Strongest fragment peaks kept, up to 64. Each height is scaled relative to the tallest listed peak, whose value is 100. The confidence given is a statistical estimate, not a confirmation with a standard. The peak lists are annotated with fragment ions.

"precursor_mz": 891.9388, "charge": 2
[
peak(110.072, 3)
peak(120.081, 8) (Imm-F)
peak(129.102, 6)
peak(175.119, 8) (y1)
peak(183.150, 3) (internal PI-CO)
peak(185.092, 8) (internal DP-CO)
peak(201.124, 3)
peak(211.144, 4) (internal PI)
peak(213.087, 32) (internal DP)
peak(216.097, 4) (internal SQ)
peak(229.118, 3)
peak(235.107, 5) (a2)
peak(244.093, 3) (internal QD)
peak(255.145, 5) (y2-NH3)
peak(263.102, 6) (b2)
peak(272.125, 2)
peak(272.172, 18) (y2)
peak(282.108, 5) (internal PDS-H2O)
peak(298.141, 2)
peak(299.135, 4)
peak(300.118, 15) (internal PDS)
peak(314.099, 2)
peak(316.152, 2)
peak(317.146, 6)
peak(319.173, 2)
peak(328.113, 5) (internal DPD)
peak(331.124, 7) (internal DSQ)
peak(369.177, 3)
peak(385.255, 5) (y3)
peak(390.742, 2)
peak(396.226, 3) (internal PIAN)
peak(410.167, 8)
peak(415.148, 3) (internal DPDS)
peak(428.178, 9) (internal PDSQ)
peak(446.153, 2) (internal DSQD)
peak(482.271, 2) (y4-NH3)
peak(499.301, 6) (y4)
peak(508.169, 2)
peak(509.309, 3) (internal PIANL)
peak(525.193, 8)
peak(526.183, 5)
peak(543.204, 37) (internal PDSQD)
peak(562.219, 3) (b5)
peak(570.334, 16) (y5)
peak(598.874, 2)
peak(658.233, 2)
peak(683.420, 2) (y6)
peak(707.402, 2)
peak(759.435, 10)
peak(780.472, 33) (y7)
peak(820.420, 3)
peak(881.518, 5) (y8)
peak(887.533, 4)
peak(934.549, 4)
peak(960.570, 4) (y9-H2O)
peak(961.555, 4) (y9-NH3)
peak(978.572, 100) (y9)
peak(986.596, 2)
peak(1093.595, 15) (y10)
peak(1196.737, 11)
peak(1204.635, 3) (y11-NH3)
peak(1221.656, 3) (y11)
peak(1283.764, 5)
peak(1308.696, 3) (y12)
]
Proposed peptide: FDPDSQDPTPIANLPR - 99%
Precursor error: +2.6 ppm | Matched intensity: 78% | Bond coverage: 13 of 15 | Species: Neurospora crassa | Measured neutral mass: 1781.863 Da

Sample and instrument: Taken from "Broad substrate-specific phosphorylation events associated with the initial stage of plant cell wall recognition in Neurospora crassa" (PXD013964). Taxon: Neurospora crassa. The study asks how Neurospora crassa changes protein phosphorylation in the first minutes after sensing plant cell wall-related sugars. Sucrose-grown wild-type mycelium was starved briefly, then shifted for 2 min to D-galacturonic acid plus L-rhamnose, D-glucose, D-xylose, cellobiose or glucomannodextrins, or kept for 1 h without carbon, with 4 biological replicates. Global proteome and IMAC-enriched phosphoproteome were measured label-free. Sample details: strain: FGSC 2489; genotype: wild type; medium: Vogel's salts, pre-grown on 2% sucrose; treatment: glucomannodextrins; dose: 2 mM; time: 2 minute. The enzyme used for digestion was trypsin. Acquired on Q Exactive.